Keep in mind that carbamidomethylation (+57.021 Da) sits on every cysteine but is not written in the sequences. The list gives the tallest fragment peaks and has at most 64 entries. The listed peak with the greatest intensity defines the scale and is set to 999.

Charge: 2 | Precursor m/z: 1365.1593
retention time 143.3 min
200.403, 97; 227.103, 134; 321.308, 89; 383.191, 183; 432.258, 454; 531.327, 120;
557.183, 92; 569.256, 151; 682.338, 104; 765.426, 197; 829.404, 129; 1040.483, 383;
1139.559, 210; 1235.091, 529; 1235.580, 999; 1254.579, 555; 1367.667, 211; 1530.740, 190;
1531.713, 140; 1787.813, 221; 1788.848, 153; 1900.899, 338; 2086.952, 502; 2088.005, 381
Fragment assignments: y(4) = 432.258, y(5) = 531.327, y(7) = 765.426, y(9) = 1040.483, y(10) = 1139.559, y(11) = 1254.579, y(12) = 1367.667, y(13) = 1530.740, y(15) = 1787.813, y(16) = 1900.899, y(18) = 2086.952, y(22)^2 = 1235.091, b(8) = 829.404, int. PE = 227.103, int. PEGV = 383.191, int. PEGVGE = 569.256
Matches:
- IFPEGVGEIQEYIDVCDYAVGLSR, 0.99
Modifications: only the fixed ones
Precursor error: -0.5 ppm
Intensity explained: 69%
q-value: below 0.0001
From protein: aldehyde dehydrogenase (NAD(+)) (NEMVEDRAFT_v1g175287, A7SXC6)
Protein positions: 143-166

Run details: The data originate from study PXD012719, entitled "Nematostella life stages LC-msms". Source organism: Nematostella vectensis. Proteins were proteolysed with trypsin. Fragmentation: HCD; instrument: Q Exactive.